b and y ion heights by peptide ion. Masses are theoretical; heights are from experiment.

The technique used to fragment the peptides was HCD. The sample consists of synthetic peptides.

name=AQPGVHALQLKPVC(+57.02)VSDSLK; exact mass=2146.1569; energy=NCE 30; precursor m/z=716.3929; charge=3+
> 147.113 [196] [y1]
> 200.103 [124] [b2]
> 260.197 [41] [y2]
> 297.156 [29] [b3]
> 347.229 [140] [y3]
> 354.177 [34] [b4]
> 451.746 [45] [b9^2+]
> 453.246 [71] [b5]
> 462.256 [91] [y4]
> 502.758 [519] [y9^2+]
> 508.288 [23] [b10^2+]
> 549.288 [67] [y5]
> 566.805 [106] [y10^2+]
> 572.335 [30] [b11^2+]
> 590.305 [73] [b6]
> 620.862 [21] [b12^2+]
> 648.356 [76] [y6]
> 661.342 [73] [b7]
> 670.396 [20] [b13^2+]
> 687.376 [31] [y12^2+]
> 743.919 [76] [y13^2+]
> 750.411 [25] [b14^2+]
> 774.426 [92] [b8]
> 779.437 [114] [y14^2+]
> 808.387 [268] [y7]
> 847.967 [315] [y15^2+]
> 897.501 [44] [y16^2+]
> 900.975 [48] [b17^2+]
> 902.484 [233] [b9]
> 907.455 [65] [y8]
> 926.011 [139] [y17^2+]
> 974.538 [465] [y18^2+]
> 1001.033 [23] [b19^2+]
> 1004.508 [999] [y9]
> 1015.568 [307] [b10]
> 1038.567 [22] [y19^2+]
> 1132.603 [54] [y10]
> 1143.663 [83] [b11]
> 1245.687 [30] [y11]
END

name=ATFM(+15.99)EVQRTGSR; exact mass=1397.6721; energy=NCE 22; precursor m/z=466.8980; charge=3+
> 173.092 [163] [b2]
> 175.119 [2] [y1]
> 288.664 [31] [y5^2+]
> 319.172 [8] [y3]
> 320.160 [8] [b3]
> 352.694 [38] [y6^2+]
> 402.228 [48] [y7^2+]
> 420.220 [13] [y4]
> 466.749 [634] [y8^2+]
> 490.237 [7] [b8^2+]
> 540.267 [353] [y9^2+]
> 540.761 [171] [b9^2+]
> 596.238 [5] [b5]
> 613.801 [999] [y10^2+]
> 664.325 [113] [y11^2+]
> 695.307 [3] [b6]
END

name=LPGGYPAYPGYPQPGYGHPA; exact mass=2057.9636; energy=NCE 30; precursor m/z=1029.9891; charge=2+
> 187.108 [216] [y2]
> 211.144 [67] [b2]
> 268.166 [31] [b3]
> 324.167 [97] [y3]
> 325.187 [171] [b4]
> 381.188 [89] [y4]
> 488.250 [528] [b5]
> 544.251 [125] [y5]
> 585.303 [34] [b6]
> 601.273 [34] [y6]
> 620.791 [109] [y12^2+]
> 656.340 [233] [b7]
> 698.326 [804] [y7]
> 702.323 [65] [y13^2+]
> 786.367 [85] [y15^2+]
> 819.404 [410] [b8]
> 826.384 [14] [y8]
> 867.899 [19] [y16^2+]
> 923.437 [671] [y9]
> 936.939 [63] [b18^2+]
> 973.447 [94] [y19^2+]
> 973.478 [94] [b10]
> 1086.500 [61] [y10]
> 1136.541 [126] [b11]
> 1143.522 [64] [y11]
> 1240.575 [999] [y12]
> 1361.652 [62] [b13]
> 1403.638 [107] [y13]
> 1474.675 [31] [y14]
> 1571.728 [274] [y15]
> 1735.812 [20] [b17]
END

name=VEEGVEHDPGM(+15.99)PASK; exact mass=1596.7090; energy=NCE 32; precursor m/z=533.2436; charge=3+
> 147.113 [528] [y1]
> 229.118 [868] [b2]
> 234.145 [249] [y2]
> 402.235 [540] [y4]
> 478.219 [227] [y9^2+]
> 542.740 [172] [y10^2+]
> 592.274 [157] [y11^2+]
> 620.785 [323] [y12^2+]
> 685.306 [999] [y13^2+]
> 703.344 [758] [y7]
> 749.828 [464] [y14^2+]
> 818.371 [159] [y8]
> 955.430 [178] [y9]
END

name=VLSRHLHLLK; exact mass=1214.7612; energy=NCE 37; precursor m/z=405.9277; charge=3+
> 147.113 [999] [y1]
> 213.160 [98] [b2]
> 255.674 [103] [y4^2+]
> 260.197 [602] [y2]
> 297.180 [53] [b5^2+]
> 373.281 [215] [y3]
> 422.251 [249] [b7^2+]
> 456.293 [421] [b4]
> 502.312 [95] [y8^2+]
> 510.340 [134] [y4]
> 558.854 [98] [y9^2+]
> 593.352 [360] [b5]
> 623.424 [43] [y5]
> 706.436 [673] [b6]
> 760.483 [32] [y6]
> 843.495 [119] [b7]
END

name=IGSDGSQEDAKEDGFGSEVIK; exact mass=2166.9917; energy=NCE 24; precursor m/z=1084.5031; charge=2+
> 260.197 [152] [y2]
> 632.361 [110] [y6]
> 836.451 [585] [y8]
> 889.353 [305] [b9]
> 898.421 [999] [y17^2+]
> 905.374 [131] [b18^2+]
> 951.478 [128] [y9]
> 954.908 [287] [b19^2+]
> 955.934 [147] [y18^2+]
> 960.391 [114] [b10]
> 1011.450 [332] [b20^2+]
> 1027.961 [141] [y20^2+]
> 1080.521 [212] [y10]
> 1088.485 [131] [b11]
> 1279.653 [305] [y12]
> 1332.555 [487] [b13]
> 1389.576 [101] [b14]
> 1394.680 [246] [y13]
> 1523.722 [110] [y14]
> 1908.809 [123] [b19]
END

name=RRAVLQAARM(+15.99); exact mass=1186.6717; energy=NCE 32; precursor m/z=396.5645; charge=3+
> 157.108 [256] [b2^2+]
> 166.053 [296] [y1]
> 192.627 [152] [b3^2+]
> 242.161 [145] [b4^2+]
> 298.703 [260] [b5^2+]
> 322.154 [57] [y2]
> 362.732 [850] [b6^2+]
> 384.247 [567] [b3]
> 393.191 [192] [y3]
> 398.251 [944] [b7^2+]
> 433.770 [999] [b8^2+]
> 464.229 [406] [y4]
> 483.315 [77] [b4]
> 511.820 [215] [b9^2+]
> 592.287 [257] [y5]
> 596.399 [161] [b5]
END

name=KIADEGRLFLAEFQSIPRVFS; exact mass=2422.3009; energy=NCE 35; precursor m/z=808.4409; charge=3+
> 106.050 [80] [y1]
> 242.186 [142] [b2]
> 253.118 [84] [y2]
> 313.223 [35] [b3]
> 428.250 [112] [b4]
> 508.288 [36] [y4]
> 515.788 [74] [b9^2+]
> 572.330 [61] [b10^2+]
> 605.341 [573] [y5]
> 607.848 [120] [b11^2+]
> 672.370 [200] [b12^2+]
> 718.425 [117] [y6]
> 805.457 [517] [y7]
> 809.933 [73] [b14^2+]
> 933.515 [262] [y8]
> 934.015 [178] [y16^2+]
> 998.536 [541] [y17^2+]
> 1030.568 [57] [b9]
> 1056.050 [152] [y18^2+]
> 1080.584 [208] [y9]
> 1091.568 [999] [y19^2+]
> 1143.652 [55] [b10]
> 1148.110 [533] [y20^2+]
> 1209.626 [83] [y10]
> 1280.663 [70] [y11]
> 1343.732 [83] [b12]
END